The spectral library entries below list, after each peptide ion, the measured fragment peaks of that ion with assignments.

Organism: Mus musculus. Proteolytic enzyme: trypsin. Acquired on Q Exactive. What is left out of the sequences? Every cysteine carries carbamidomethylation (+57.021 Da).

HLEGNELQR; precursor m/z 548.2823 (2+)
83.061 [2]
84.045 [5] "Imm-E-H2O"
84.082 [8]
86.097 [16] "Imm-L/I"
93.046 [1]
100.087 [1]
101.072 [2] "Imm-Q"
104.053 [2]
110.072 [100] "Imm-H"
112.087 [3] "Imm-R-NH3"
115.087 [1]
129.103 [14]
130.087 [2]
136.076 [3]
138.067 [9]
147.113 [7]
166.061 [2]
175.120 [21] "y1"
178.135 [6]
199.182 [2]
215.139 [2]
223.156 [48] "a2"
248.161 [2]
251.151 [35] "b2"
255.146 [5]
272.172 [1]
284.160 [2]
286.151 [2] "y2-NH3"
303.176 [1] "y2"
333.213 [2]
362.180 [8] "b3-H2O"
416.260 [5] "y3"
716.369 [18] "y6"
827.399 [3] "y7-H2O"
828.382 [2] "y7-NH3"
845.412 [35] "y7"
925.470 [1]
958.496 [22] "y8"
Certainty: high

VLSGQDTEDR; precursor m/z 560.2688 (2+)
84.045 [7] "Imm-E-H2O"
84.082 [14]
85.974 [2]
86.097 [100] "Imm-L/I"
101.072 [10] "Imm-Q"
102.056 [3] "Imm-E"
105.067 [2]
110.072 [37]
110.079 [2]
112.088 [6] "Imm-R-NH3"
117.067 [2] "internal-SG-CO"
129.103 [27]
130.087 [7]
130.097 [2]
133.043 [3]
136.077 [2]
145.062 [7] "internal-SG"
147.113 [17]
158.093 [6] "y1-NH3"
162.088 [2]
173.130 [3] "internal-LS-CO"
175.119 [56] "y1"
185.130 [3]
185.165 [94] "a2"
186.089 [3] "internal-GQ"
199.181 [2]
201.124 [16] "internal-LS"
213.160 [38] "b2"
213.178 [2]
227.176 [3]
233.129 [3]
234.146 [3]
235.120 [10]
238.082 [2]
239.153 [2]
245.126 [2]
248.161 [3]
258.146 [3] "internal-LSG"
261.157 [6]
262.141 [3]
273.121 [6] "y2-NH3"
290.147 [12] "y2"
299.174 [2]
300.194 [2] "b3"
335.195 [8]
360.230 [3]
373.161 [2] "y6-H2O^2"
380.172 [3]
384.152 [2]
388.147 [2] "internal-SGQD"
520.239 [15] "y4"
543.285 [7]
550.237 [14]
550.749 [9]
635.265 [16] "y5"
720.321 [7]
746.303 [2] "y6-NH3"
766.710 [2]
820.341 [17] "y7"
877.374 [2]
883.389 [4]
889.374 [3] "y8-H2O"
890.365 [3]
907.375 [82] "y8"
980.443 [5]
1020.464 [6] "y9"
Certainty: high

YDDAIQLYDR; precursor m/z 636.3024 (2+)
91.055 [3]
101.072 [2] "Imm-Q"
102.056 [2]
104.053 [1]
109.749 [2]
110.072 [15]
112.087 [2] "Imm-R-NH3"
115.087 [1]
116.071 [1]
119.050 [3]
120.081 [9]
129.103 [19]
130.087 [2]
133.044 [1]
136.076 [100] "Imm-Y"
147.113 [3]
158.092 [2] "y1-NH3"
159.092 [5]
175.119 [22] "y1"
187.072 [3] "internal-DA"
228.136 [1]
233.092 [9]
242.151 [4] "internal-IQ"
249.159 [1]
251.102 [13] "a2"
272.172 [2]
273.118 [3] "y2-NH3"
279.096 [11] "b2"
286.120 [2]
290.147 [6] "y2"
302.099 [7] "internal-DDA"
319.164 [1]
376.116 [2] "b3-H2O"
377.095 [2]
394.125 [23] "b3"
415.183 [2] "internal-DDAI"
419.155 [3]
436.180 [2] "y3-NH3"
437.170 [3] "a4"
453.210 [9] "y3"
465.161 [8] "b4"
566.295 [13] "y4"
676.341 [3] "y5-H2O"
677.325 [8] "y5-NH3"
694.352 [26] "y5"
745.888 [2]
767.513 [2]
807.436 [18] "y6"
878.473 [8] "y7"
993.500 [13] "y8"
1108.525 [6] "y9"
Certainty: high

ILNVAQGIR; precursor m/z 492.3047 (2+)
69.071 [3]
70.066 [16]
72.082 [16] "Imm-V"
74.061 [3]
84.045 [8] "Imm-Q-NH3"
84.082 [10]
86.097 [100] "Imm-L/I"
87.056 [5] "Imm-N"
88.040 [3]
101.072 [8] "Imm-Q"
102.056 [3]
104.053 [5]
110.072 [14]
112.087 [2] "Imm-R-NH3"
115.087 [2]
120.081 [32]
129.066 [2]
129.103 [15]
130.087 [5]
136.076 [6]
141.103 [1]
143.118 [2] "internal-VA-CO"
145.098 [1]
147.113 [6]
157.109 [1] "y1-H2O"
158.093 [3] "y1-NH3"
159.092 [3]
170.059 [1]
171.113 [1] "internal-VA"
172.116 [2]
173.093 [1]
175.119 [16] "y1"
183.113 [1]
183.149 [1]
185.166 [4]
186.124 [5] "internal-NV-CO"
187.145 [1]
195.089 [2]
199.181 [22] "a2"
201.124 [1]
213.160 [2]
214.119 [2] "internal-NV"
215.114 [2]
217.137 [3]
226.119 [2]
227.176 [9] "b2"
228.135 [4] "internal-LN"
233.165 [7]
236.648 [3]
237.124 [1]
240.099 [2]
242.151 [1]
248.161 [2]
249.099 [1]
255.146 [1]
257.125 [1] "internal-AQG"
261.160 [3]
267.110 [2]
272.173 [2]
288.203 [1] "y2"
294.182 [2]
327.204 [1] "internal-LNV"
328.199 [2] "y3-NH3"
341.219 [5] "b3"
345.224 [2] "y3"
375.238 [2]
377.158 [1]
395.165 [2]
412.268 [1]
425.264 [1]
472.289 [6]
473.285 [5] "y4"
475.268 [1]
489.305 [2]
544.321 [12] "y5"
575.335 [2]
643.389 [7] "y6"
660.421 [2]
688.416 [3]
707.342 [1]
723.423 [2]
740.407 [2] "y7-NH3"
757.432 [21] "y7"
771.398 [1]
808.483 [1]
846.493 [2]
870.523 [3] "y8"
903.473 [3]
Certainty: high

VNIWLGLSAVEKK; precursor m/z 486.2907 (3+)
110.072 [14]
114.936 [4]
120.081 [97]
127.087 [12]
129.103 [84] "y1-H2O"
130.066 [24]
130.087 [15] "y1-NH3"
131.082 [8]
132.081 [15]
136.076 [55]
141.102 [60]
143.118 [31]
147.113 [35] "y1"
155.118 [6]
159.078 [10]
159.092 [100] "Imm-W"
169.098 [35]
170.060 [9]
171.113 [19]
175.118 [7]
179.038 [31]
183.114 [7]
183.150 [18]
186.125 [9] "a2"
187.086 [15]
197.092 [36] "b2-NH3"
200.140 [55]
201.124 [6]
211.145 [8]
214.119 [99] "b2"
215.140 [5]
228.135 [23]
231.123 [5]
237.079 [29]
240.135 [46] "internal-GLS-H2O"
255.149 [24]
257.195 [5] "y2-H2O"
258.145 [32] "internal-GLS"
261.159 [4]
272.176 [70]
275.208 [40] "y2"
282.181 [21]
283.144 [51]
300.171 [43]
311.140 [8]
311.171 [5]
327.203 [14] "b3"
329.180 [4] "internal-GLSA"
330.187 [5]
331.199 [5] "y6^2"
333.192 [26]
357.192 [8] "internal-WLG"
386.238 [17] "y3-H2O"
397.189 [6]
404.249 [16] "y3"
414.214 [18] "internal-NIW"
428.247 [5] "internal-AVEK"
464.232 [14]
468.261 [21]
472.793 [14] "y9^2"
503.318 [19] "y4"
520.325 [7]
539.296 [5]
557.316 [9] "y10-NH3^2"
558.311 [5]
563.302 [8]
565.828 [7] "y10^2"
566.333 [8] "y10^2 iso1"
574.356 [19] "y5"
633.408 [28]
661.388 [51] "y6"
662.380 [38]
746.485 [13]
774.472 [7] "y7"
831.495 [82] "y8"
833.519 [7]
944.574 [41] "y9"
1130.648 [17] "y10"
Certainty: high